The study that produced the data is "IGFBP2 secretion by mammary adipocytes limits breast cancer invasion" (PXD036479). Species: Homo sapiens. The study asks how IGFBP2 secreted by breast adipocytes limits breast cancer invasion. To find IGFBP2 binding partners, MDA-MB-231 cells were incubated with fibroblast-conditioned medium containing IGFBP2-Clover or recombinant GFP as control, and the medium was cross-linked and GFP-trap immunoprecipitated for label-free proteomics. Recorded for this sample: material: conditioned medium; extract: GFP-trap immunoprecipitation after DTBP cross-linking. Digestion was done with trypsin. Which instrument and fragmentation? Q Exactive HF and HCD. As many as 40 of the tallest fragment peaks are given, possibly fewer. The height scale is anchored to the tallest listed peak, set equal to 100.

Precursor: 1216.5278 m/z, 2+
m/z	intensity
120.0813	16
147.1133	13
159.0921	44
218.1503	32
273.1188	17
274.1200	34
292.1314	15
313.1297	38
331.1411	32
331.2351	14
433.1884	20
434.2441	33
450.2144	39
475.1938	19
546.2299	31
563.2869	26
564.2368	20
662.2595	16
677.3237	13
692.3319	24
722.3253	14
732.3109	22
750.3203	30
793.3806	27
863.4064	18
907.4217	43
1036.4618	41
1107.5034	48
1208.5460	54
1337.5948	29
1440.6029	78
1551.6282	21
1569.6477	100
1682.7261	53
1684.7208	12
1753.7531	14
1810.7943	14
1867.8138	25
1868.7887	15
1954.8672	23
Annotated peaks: {"120.0813": "immonium F", "147.1133": "y1", "159.0921": "immonium W", "218.1503": "y2", "273.1188": "SGGA internal", "274.1200": "b2", "292.1314": "SGF internal", "313.1297": "b3-H2O", "331.1411": "b3", "331.2351": "y3", "434.2441": "y4", "563.2869": "y5", "692.3319": "y6", "722.3253": "a8", "732.3109": "b8-H2O", "750.3203": "b8", "793.3806": "y7", "863.4064": "b9", "907.4217": "y8", "1036.4618": "y9", "1107.5034": "y10", "1208.5460": "y11", "1337.5948": "y12", "1440.6029": "y13", "1551.6282": "y14-H2O", "1569.6477": "y14", "1682.7261": "y15", "1753.7531": "y16", "1810.7943": "y17", "1867.8138": "y18"}
Peptide call: WSGFSGGAIECETAENTEECIAK [99%]
Modified residues: none; Molecular formula: C102H154N26O39S2; Calculated mass: 2431.0308 Da; Mass error: +4.2 ppm; Bonds covered: 20 of 22; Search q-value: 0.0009; From protein: Serotransferrin (TF, Q29443); Species: Bos taurus; Neutral mass: 2431.041 Da; Order not shown by the fragments: W1-S2, F4-S5